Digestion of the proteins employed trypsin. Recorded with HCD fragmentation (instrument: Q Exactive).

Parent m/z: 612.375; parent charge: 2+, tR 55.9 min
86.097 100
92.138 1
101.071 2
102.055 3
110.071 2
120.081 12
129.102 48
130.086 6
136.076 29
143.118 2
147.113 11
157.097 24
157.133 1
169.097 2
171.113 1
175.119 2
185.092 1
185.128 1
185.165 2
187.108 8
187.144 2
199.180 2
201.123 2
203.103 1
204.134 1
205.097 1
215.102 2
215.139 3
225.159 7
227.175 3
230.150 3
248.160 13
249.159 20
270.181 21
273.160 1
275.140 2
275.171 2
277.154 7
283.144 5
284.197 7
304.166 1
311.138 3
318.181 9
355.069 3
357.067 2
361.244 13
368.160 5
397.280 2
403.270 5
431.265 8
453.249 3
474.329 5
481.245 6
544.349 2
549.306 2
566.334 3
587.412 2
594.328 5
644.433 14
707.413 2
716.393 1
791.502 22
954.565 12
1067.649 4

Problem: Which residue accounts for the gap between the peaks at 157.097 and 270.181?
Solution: With a residue mass of 113.084, leucine or isoleucine (L/I) matches the gap of 113.084.

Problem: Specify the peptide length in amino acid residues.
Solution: The peptide has 11 residues.

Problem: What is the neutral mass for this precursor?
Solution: Result 1222.735 Da; calc: (m/z − 1.00728) × 2.

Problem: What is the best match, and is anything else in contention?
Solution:
1. GVLYFGLIITK - 99%

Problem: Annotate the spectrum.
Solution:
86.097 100 Imm-L/I
92.138 1 unknown
101.071 2 unknown
102.055 3 unknown
110.071 2 unknown
120.081 12 Imm-F
129.102 48 a2
130.086 6 y1-NH3
136.076 29 Imm-Y
143.118 2 internal GL-CO
147.113 11 y1
157.097 24 b2
157.133 1 unknown
169.097 2 unknown
171.113 1 internal GL
175.119 2 unknown
185.092 1 unknown
185.128 1 unknown
185.165 2 unknown
187.108 8 unknown
187.144 2 internal IT-CO
199.180 2 internal LI-CO
201.123 2 unknown
203.103 1 unknown
204.134 1 unknown
205.097 1 internal FG
215.102 2 unknown
215.139 3 internal IT
225.159 7 unknown
227.175 3 internal LI
230.150 3 y2-H2O
248.160 13 y2
249.159 20 internal LY-CO
270.181 21 b3
273.160 1 unknown
275.140 2 unknown
275.171 2 unknown
277.154 7 internal LY
283.144 5 internal YF-CO
284.197 7 internal GLI
304.166 1 unknown
311.138 3 internal YF
318.181 9 internal FGL
355.069 3 unknown
357.067 2 unknown
361.244 13 y3
368.160 5 internal YFG
397.280 2 internal GLII
403.270 5 unknown
431.265 8 internal FGLI
453.249 3 unknown
474.329 5 y4
481.245 6 internal LYFG
544.349 2 unknown
549.306 2 unknown
566.334 3 unknown
587.412 2 y5
594.328 5 unknown
644.433 14 y6
707.413 2 unknown
716.393 1 unknown
791.502 22 y7
954.565 12 y8
1067.649 4 y9

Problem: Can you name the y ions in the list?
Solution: y1, y2, y3, y4, y5, y6, y7, y8 and y9.

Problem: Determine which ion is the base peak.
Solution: The ion Imm-L/I gives the peak at m/z 86.097; it corresponds to the immonium ion of leucine or isoleucine.

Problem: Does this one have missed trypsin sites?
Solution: None were missed.

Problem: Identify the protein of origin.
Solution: Phosphoribosylamine--glycine ligase (purD, A3DEU8, Acetivibrio thermocellus), residues 266 to 276.